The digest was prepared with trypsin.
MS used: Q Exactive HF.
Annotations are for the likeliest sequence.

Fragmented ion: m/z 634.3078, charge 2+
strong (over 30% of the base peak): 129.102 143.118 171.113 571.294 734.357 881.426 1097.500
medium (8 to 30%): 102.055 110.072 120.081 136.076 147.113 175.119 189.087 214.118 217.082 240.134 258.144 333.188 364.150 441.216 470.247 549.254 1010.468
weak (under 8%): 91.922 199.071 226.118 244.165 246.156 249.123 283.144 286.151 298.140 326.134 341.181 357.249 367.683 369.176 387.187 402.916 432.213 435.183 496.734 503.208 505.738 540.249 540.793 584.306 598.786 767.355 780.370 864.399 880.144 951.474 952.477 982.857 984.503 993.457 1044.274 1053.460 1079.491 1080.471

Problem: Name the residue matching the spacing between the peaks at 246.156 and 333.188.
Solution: The distance between the peaks is 87.032, which fits the residue mass of serine (S), 87.032.

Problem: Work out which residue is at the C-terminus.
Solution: Arginine (R)

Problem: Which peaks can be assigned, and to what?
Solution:
ion	m/z
y1	175.119
y2	246.156
y3	333.188
y4	470.247
y5	571.294
y5^2+	286.151
y6	734.357
y6^2+	367.683
y7	881.426
y7^2+	441.216
y8	1010.468
y8^2+	505.738
y9	1097.500
y9^2+	549.254
y10^2+	598.786
b2	171.113
b3	258.144
b4	387.187
y7-NH3	864.399
y7-H2O^2+	432.213
y8-H2O^2+	496.734
y9-H2O	1079.491
y9-NH3	1080.471
y9-H2O^2+	540.249
b3-H2O	240.134
b4-H2O	369.176
a2	143.118
internal SE-CO	189.087
internal SE-H2O	199.071
internal SE	217.082
internal SEF	364.150
imm(E)	102.055
imm(H)	110.072
imm(F)	120.081
imm(Y)	136.076

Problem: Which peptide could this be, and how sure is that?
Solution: AVSEFYTHSAR
Match confidence: confident
Alternative assignments: none close

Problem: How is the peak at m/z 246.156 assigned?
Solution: Ion: y2. m/z: 246.156. Corresponds to the last 2 residues (AR), charge 1+.

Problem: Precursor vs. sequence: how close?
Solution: By calculation the m/z is 634.3069, which means an error of +1.4 ppm.

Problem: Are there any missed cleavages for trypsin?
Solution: The peptide contains none.

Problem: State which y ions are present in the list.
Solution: y1, y2, y3, y4, y5, y6, y7, y8, y9 and y10.